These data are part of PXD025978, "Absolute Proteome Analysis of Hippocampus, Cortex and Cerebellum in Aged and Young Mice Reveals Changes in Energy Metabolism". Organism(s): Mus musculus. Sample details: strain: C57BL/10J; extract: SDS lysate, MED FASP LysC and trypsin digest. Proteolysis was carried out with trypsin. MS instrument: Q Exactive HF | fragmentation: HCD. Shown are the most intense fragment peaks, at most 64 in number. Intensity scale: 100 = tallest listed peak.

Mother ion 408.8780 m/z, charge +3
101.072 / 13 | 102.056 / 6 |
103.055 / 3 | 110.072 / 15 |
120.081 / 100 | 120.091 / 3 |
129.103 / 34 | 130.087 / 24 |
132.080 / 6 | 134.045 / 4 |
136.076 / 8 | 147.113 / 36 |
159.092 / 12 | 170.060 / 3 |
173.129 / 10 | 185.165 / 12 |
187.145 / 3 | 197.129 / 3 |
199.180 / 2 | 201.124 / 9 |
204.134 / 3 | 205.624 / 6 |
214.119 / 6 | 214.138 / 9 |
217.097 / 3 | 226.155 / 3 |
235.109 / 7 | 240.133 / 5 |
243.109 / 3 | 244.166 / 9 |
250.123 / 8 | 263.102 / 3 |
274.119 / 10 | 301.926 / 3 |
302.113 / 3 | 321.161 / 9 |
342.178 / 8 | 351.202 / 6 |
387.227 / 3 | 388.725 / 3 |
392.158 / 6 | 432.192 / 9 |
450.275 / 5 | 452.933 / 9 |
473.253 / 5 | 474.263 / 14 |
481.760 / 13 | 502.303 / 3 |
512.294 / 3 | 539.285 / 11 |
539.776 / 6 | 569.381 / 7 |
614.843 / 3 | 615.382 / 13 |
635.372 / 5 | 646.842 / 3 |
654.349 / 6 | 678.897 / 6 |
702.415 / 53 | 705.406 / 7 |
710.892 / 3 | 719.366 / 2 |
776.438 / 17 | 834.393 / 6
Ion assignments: 147.11 = y1, 244.17 = y2, 705.41 = y6, 776.44 = y7, 388.73 = y7++, 481.76 = y8++, 539.29 = y9++, 263.10 = b2, 129.10 = y1-H2O, 130.09 = y1-NH3, 226.16 = y2-H2O, 473.25 = y8-NH3++, 235.11 = a2, 120.08 = F immonium, 159.09 = W immonium
Peptide: FDWAARFSPK
P(correct): 0.99
Modified residues: none | Bonds covered: 6 of 9 | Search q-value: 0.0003 | From protein: E3 ubiquitin-protein ligase TRIP12 (Trip12, G5E870) | Location: 260-269 | Organism: Mus musculus | Measured neutral mass: 1223.612 Da